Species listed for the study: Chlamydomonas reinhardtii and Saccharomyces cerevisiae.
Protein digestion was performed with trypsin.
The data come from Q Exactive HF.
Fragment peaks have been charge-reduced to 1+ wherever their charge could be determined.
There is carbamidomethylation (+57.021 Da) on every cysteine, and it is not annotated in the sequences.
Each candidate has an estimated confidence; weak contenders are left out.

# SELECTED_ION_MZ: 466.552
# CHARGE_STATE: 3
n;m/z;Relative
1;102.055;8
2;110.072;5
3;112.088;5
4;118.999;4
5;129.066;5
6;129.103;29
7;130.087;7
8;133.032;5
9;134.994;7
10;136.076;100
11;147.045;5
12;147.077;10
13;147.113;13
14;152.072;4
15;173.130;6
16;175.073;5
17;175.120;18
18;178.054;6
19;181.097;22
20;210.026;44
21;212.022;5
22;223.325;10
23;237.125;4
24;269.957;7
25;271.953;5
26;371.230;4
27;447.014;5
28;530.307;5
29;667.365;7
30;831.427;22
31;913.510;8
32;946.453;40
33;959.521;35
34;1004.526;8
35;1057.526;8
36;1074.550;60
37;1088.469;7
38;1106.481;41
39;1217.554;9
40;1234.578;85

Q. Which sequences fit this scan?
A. YCDSMGRPQRK (near certain)

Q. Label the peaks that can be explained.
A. imm. Y 136.076 | y10 1234.578 | y9 1074.550 | y8 959.521 | y1-H2O 129.103 | y1 147.113 | y10-NH3 1217.554 | y9-NH3 1057.526 | y1-NH3 130.087 | imm. R-NH3 112.088 | y6++ 371.230

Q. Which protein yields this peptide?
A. DNA-directed RNA polymerases I, II, and III subunit RPABC1 (RPB5, P20434, Saccharomyces cerevisiae), residues 46 to 56.

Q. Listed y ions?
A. y1, y6, y8, y9 and y10.

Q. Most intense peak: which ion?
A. What appears at m/z 136.076 is imm. Y, namely the immonium ion of tyrosine.